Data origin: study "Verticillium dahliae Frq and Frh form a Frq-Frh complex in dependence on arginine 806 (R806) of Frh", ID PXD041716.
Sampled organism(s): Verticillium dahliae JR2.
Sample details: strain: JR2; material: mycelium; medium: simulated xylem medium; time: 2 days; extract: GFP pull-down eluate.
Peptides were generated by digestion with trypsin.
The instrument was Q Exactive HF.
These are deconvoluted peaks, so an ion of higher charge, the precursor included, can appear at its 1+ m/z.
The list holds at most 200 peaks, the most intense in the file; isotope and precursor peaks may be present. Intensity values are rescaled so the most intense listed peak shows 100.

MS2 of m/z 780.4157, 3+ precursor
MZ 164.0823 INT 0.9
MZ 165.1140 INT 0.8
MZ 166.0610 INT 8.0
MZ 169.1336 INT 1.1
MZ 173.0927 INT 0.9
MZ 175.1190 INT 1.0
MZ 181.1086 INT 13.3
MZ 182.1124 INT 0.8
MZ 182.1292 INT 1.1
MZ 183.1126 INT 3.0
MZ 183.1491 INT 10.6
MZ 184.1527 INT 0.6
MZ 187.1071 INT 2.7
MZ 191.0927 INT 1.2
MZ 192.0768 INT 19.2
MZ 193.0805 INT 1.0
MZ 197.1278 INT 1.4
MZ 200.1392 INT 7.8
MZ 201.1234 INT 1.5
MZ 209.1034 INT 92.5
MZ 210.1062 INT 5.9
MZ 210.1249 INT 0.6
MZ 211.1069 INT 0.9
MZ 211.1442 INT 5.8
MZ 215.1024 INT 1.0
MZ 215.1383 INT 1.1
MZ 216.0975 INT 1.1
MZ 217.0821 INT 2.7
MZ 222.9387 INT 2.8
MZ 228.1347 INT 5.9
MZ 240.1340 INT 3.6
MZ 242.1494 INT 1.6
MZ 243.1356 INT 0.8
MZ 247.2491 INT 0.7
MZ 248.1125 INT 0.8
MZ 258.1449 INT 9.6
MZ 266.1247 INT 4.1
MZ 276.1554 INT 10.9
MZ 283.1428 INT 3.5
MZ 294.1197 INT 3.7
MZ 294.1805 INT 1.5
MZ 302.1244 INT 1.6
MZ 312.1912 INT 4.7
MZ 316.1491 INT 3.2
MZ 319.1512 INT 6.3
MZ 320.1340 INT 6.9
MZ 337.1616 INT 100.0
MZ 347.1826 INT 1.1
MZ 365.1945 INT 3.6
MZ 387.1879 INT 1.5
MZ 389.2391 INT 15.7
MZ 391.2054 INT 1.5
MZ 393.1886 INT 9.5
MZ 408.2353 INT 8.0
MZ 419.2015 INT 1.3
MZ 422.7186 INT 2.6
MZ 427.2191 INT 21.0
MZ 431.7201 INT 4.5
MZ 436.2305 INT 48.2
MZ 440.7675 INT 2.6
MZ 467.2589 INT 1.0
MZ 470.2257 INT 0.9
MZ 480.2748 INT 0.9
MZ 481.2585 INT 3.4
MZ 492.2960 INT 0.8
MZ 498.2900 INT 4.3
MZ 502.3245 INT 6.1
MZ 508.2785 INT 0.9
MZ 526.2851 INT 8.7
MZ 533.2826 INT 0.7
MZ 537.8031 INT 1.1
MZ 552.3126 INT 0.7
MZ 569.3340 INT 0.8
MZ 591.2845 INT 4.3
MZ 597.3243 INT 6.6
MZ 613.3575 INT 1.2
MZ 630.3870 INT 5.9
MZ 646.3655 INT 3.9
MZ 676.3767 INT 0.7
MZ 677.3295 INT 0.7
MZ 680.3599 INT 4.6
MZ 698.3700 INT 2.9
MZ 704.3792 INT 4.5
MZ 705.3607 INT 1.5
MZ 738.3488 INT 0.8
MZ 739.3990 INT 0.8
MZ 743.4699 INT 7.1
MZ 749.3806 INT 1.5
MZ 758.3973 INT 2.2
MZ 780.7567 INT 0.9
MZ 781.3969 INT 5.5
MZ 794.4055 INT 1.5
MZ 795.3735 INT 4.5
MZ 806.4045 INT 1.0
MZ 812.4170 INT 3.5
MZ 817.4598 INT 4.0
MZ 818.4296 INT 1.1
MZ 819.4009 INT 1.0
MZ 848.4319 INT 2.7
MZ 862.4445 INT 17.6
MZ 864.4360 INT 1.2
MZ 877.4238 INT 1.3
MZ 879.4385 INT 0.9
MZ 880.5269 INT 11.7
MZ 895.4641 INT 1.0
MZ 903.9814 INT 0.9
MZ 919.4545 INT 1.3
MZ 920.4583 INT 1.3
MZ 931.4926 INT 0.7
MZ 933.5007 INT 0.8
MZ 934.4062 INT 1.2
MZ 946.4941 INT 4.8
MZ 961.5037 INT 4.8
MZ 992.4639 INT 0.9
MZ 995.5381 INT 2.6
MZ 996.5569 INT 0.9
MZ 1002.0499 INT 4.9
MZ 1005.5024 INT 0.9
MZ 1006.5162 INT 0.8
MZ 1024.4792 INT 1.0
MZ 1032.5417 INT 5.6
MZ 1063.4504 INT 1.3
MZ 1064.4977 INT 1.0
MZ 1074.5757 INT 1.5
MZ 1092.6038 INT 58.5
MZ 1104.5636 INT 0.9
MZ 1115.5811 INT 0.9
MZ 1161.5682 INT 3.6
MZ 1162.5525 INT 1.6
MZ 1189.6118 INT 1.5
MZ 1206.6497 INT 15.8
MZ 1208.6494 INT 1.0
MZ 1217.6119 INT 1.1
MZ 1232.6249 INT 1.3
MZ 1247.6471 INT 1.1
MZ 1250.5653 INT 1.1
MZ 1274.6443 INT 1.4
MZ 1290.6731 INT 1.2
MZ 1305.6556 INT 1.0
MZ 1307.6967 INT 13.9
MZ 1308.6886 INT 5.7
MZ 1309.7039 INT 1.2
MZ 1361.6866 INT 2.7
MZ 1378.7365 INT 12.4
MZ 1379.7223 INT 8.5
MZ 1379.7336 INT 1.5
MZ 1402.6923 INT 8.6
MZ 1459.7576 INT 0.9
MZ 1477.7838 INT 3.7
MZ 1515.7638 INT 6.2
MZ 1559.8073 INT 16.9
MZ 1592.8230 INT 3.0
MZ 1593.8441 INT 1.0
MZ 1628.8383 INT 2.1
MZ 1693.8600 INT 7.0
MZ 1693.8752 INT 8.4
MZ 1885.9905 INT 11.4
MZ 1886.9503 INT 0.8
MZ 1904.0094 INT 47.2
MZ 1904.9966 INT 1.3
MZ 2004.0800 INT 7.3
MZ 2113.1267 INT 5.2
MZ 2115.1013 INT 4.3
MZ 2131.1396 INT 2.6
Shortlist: {"AHQVPITDVATNPDHLQILEK": "99%"}
PTMs: none | Precursor mass error: -1.2 ppm | Explained intensity: 77% | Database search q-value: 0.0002 | From protein: Phosphoketolase (BJF96_g5862, A0A2J8DGH6) | Organism: Verticillium dahliae | Precursor neutral mass: 2338.225 Da | Residues whose order the peaks leave open: A1-H2, E20-K21
Fragment assignments:
  169.1336 VP-28 internal
  173.0927 AT internal
  181.1086 a2
  182.1124 a2 isotope
  183.1491 PI-28 internal
  184.1527 PI-28 internal isotope
  187.1071 DV-28 internal
  191.0927 b2-18
  197.1278 VP internal
  200.1392 QV-28 internal
  209.1034 b2
  210.1062 b2 isotope
  211.1069 b2 2nd isotope
  211.1442 PI internal
  215.1024 DV internal
  215.1383 IT internal
  216.0975 TN internal
  217.0821 TD internal
  228.1347 QV internal
  242.1494 LQ internal
  243.1356 LE internal
  258.1449 y2-18
  266.1247 HQ internal
  276.1554 y2
  294.1805 PIT-18 internal
  312.1912 PIT internal
  316.1491 TDV internal
  319.1512 b3-18
  320.1340 b3-17
  337.1616 b3
  365.1945 HQV internal
  387.1879 TDVA internal
  389.2391 y3
  408.2353 a4
  419.2015 b4-17
  422.7186 b8-18^2+
  427.2191 PITD internal
  431.7201 b8^2+
  436.2305 b4
  440.7675 y7^2+
  481.2585 b9^2+
  492.2960 HLQI internal
  502.3245 y4
  526.2851 PITDV internal
  533.2826 b5
  537.8031 y9-18^2+
  591.2845 PDHLQ internal
  597.3243 PITDVA internal
  613.3575 y5-17
  630.3870 y5
  646.3655 b6
  739.3990 y13^2+
  743.4699 y6
  862.4445 b8
  880.5269 y7
  895.4641 y16-17^2+
  903.9814 y16^2+
  919.4545 b17^2+
  961.5037 b9
  995.5381 y8
  1002.0499 y18^2+
  1032.5417 b10
  1092.6038 y9
  1115.5811 b11-18
  1189.6118 y10-17
  1206.6497 y10
  1247.6471 b12
  1290.6731 y11-17
  1307.6967 y11
  1308.6886 y11 isotope
  1361.6866 y12-17
  1378.7365 y12
  1379.7336 y12 isotope
  1477.7838 y13
  1592.8230 y14
  1693.8752 y15
  1885.9905 y17-18
  1904.0094 y17
  1904.9966 y17 isotope
  2113.1267 y19-18
  2131.1396 y19